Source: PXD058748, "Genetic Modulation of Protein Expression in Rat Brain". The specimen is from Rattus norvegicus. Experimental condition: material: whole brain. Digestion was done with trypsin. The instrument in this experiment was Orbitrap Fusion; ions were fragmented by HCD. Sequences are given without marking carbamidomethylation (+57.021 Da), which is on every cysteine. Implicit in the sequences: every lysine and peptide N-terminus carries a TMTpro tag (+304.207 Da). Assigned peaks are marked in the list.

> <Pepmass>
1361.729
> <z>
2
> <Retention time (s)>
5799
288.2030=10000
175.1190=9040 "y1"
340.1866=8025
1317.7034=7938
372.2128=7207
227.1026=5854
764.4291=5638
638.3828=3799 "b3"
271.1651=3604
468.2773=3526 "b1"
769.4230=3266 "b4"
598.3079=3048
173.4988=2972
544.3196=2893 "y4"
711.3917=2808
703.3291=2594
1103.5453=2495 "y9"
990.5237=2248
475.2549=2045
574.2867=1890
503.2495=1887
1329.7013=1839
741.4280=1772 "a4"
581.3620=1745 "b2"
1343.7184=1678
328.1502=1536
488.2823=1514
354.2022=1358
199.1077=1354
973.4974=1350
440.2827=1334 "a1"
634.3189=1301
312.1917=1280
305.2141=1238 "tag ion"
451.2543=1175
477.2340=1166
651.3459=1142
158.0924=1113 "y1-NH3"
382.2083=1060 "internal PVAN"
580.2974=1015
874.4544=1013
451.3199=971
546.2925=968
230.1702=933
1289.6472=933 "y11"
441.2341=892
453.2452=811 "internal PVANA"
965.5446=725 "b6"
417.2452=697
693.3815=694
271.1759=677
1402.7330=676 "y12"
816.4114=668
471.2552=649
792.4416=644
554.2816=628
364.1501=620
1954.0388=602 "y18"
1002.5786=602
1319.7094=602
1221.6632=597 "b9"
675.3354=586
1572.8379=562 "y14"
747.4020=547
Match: YLGMPVANAVISVPAEFDLQQR
Conf.: confident, 99%
Alternatives: -
Modifications: only the fixed ones
Chemical formula: C117[13C]7H197N29[15N]2O35S
Theoretical neutral mass: 2721.4485 Da
Bond coverage: 12 of 21
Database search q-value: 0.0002
Observed mass: 2721.443 Da
Residues the ladder does not order: P5-V6, A7-N8, S12-V13, P14-D18, L19-Q21